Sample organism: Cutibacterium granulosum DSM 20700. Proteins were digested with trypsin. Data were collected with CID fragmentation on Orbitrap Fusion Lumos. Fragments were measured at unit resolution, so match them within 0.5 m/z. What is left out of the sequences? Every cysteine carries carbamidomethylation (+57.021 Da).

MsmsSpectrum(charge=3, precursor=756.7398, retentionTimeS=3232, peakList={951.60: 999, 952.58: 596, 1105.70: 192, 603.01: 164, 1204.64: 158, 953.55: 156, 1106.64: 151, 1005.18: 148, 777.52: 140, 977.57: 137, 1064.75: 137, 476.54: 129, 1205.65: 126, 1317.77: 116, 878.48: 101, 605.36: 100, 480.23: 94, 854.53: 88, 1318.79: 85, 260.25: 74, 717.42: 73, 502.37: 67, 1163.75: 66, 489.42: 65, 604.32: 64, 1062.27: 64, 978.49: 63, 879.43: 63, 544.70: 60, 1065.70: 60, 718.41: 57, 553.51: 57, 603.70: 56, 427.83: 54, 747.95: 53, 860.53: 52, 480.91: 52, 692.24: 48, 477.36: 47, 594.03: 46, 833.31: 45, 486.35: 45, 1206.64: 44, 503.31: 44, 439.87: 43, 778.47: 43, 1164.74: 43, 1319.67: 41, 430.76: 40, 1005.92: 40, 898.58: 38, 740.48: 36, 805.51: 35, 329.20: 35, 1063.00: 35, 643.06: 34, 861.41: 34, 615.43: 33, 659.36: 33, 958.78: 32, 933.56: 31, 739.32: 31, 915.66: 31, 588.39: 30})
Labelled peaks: y8+ 951.60 | y8+ isotope 952.58 | b10+ 1105.70 | b11++ 603.01 | b11+ 1204.64 | b10+ isotope 1106.64 | b18++ 1005.18 | b7+ 777.52 | b9+ 977.57 | y9+ 1064.75 | y8++ 476.54 | b11+ isotope 1205.65 | b12+ 1317.77 | b8+ 878.48 | b5+ 605.36 | y7+ 854.53 | b12+ isotope 1318.79 | y2+ 260.25 | y6+ 717.42 | y10+ 1163.75 | b9++ 489.42 | y5+ 604.32 | b9+ isotope 978.49 | b8+ isotope 879.43 | y9+ isotope 1065.70 | b10++ 553.51 | y7++ 427.83 | b8-H2O+ 860.53 | y4-NH3+ 486.35 | b8++ 439.87 | b7+ isotope 778.47 | y10+ isotope 1164.74 | b3+ 329.20 | b12++ 659.36 | y8-H2O+ 933.56 | b5-NH3+ 588.39
Best hit: RGDYLGDTVQVIPHITNEIK (99%)
Formula: C100H162N28O32 | Matched intensity: 77% | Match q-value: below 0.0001 | Taxon: Cutibacterium granulosum | Precursor neutral mass: 2267.198 Da